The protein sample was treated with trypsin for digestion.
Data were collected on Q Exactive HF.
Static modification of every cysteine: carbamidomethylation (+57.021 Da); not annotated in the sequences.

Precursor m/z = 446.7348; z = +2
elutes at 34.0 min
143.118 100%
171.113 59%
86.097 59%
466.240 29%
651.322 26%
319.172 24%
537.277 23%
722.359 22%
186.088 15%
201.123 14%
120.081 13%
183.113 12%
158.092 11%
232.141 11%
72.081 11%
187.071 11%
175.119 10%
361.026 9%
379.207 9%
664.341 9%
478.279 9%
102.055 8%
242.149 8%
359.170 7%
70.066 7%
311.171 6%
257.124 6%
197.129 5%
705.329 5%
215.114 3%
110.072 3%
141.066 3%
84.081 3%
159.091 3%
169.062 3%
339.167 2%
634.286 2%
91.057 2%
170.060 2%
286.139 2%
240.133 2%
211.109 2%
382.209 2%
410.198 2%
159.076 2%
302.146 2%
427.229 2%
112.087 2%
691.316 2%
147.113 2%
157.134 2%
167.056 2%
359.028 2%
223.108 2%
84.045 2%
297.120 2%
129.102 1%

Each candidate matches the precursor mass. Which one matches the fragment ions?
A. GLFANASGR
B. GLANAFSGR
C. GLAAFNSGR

Candidate B: GLANAFSGR.

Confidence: confident, 99%
Ion assignments: {"175.119": "y1", "232.141": "y2", "319.172": "y3", "466.240": "y4", "537.277": "y5", "651.322": "y6", "722.359": "y7", "171.113": "b2", "242.149": "b3", "427.229": "b5", "158.092": "y1-NH3", "215.114": "y2-NH3", "302.146": "y3-NH3", "705.329": "y7-NH3", "339.167": "b4-NH3", "143.118": "a2", "186.088": "int AN", "257.124": "int ANA", "86.097": "imm(L/I)", "112.087": "imm(R-NH3)", "120.081": "imm(F)"}